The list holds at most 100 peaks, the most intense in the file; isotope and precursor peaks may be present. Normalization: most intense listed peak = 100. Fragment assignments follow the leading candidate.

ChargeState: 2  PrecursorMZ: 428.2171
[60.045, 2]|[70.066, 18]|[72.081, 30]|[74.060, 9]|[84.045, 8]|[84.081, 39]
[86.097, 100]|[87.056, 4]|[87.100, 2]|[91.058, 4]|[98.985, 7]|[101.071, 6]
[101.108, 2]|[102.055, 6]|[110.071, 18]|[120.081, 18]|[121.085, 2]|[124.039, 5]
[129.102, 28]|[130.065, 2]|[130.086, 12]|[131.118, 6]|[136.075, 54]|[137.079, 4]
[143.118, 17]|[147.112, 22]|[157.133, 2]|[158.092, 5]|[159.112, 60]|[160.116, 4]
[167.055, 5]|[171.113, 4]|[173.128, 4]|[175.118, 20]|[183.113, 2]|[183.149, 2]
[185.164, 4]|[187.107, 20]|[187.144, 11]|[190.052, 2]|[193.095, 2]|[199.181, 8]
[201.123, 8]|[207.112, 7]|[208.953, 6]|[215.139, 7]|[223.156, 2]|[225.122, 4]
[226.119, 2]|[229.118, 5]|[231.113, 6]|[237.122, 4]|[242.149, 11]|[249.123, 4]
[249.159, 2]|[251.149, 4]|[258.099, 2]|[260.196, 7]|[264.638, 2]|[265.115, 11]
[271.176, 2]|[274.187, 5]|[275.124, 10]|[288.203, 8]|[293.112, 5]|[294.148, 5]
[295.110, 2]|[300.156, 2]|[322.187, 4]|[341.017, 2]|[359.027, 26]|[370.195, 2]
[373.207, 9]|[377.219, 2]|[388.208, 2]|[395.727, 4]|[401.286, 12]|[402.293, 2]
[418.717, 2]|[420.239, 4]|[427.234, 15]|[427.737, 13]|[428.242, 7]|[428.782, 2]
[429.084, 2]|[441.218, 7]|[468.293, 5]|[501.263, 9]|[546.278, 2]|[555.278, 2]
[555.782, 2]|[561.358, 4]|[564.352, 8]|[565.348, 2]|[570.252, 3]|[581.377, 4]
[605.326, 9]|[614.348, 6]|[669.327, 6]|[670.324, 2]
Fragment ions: y1 +K (147.112) | y2 +M[Oxidation] (294.148) | y3 +F (441.218) | y5 +VE (669.327) | b2 +SV (187.107) | y1-H2O (129.102) | y1-NH3 (130.086) | y3-CH4SO (377.219) | y5-CH4SO (605.326) | a1 (60.045) | a2 (159.112) | imm V (72.081) | imm E-H2O (84.045) | imm K-NH3 (84.081) | imm K (101.108) | imm E (102.055) | imm F (120.081) | imm F isotope (121.085) | a2 isotope (160.116)
Best hit: SVVEFM[Oxidation]K
Match confidence: very strong
Modified residues: oxidation on M6 | Elemental formula: C38H62N8O12S | Monoisotopic mass: 854.4208 Da | Explained intensity: 31% | Backbone bonds with an ion: 4 of 6 | From protein: chitinase (100117528, A0A7M7H4J2) | Protein's organism: Nasonia vitripennis | Observed mass: 854.420 Da

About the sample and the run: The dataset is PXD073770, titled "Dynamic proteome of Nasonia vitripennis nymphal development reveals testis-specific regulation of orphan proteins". Organism(s): Nasonia vitripennis. Digest: trypsin. The peptides were measured on Q Exactive HF.